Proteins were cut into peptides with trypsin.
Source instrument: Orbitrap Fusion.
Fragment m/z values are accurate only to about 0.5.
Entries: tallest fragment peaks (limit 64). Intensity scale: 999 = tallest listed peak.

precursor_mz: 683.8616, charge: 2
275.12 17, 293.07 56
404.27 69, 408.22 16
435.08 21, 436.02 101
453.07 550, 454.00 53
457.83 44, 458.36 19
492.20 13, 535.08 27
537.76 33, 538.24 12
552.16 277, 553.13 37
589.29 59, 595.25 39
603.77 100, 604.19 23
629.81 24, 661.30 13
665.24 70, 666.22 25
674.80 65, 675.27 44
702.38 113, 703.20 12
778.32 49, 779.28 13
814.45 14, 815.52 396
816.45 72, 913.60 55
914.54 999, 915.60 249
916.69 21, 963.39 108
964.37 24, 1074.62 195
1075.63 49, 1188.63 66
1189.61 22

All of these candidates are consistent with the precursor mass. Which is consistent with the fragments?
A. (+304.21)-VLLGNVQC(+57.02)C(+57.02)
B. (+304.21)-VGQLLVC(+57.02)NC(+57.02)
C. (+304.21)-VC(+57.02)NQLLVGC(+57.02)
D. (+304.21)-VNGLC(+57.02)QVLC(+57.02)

B, sequence (+304.21)-VGQLLVC(+57.02)NC(+57.02).

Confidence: confident, 99%
What each peak is: 293.07 = y2 +NC(+57.02); 453.07 = y3 +C(+57.02); 552.16 = y4 +V; 665.24 = y5 +L; 778.32 = y6 +L; 963.39 = y8 +GQ; 404.27 = b1 +(+304.21)-V; 589.29 = b3 +GQ; 702.38 = b4 +L; 815.52 = b5 +L; 914.54 = b6 +V; 1074.62 = b7 +C(+57.02); 1188.63 = b8 +N; 435.08 = y3-H2O; 436.02 = y3-NH3; 535.08 = y4-NH3; 674.80 = prec-H2O++; 454.00 = y3 iso1; 553.13 = y4 iso1; 666.22 = y5 iso1; 703.20 = b4 iso1; 779.28 = y6 iso1; 816.45 = b5 iso1; 915.60 = b6 iso1; 964.37 = y8 iso1; 1075.63 = b7 iso1; 1189.61 = b8 iso1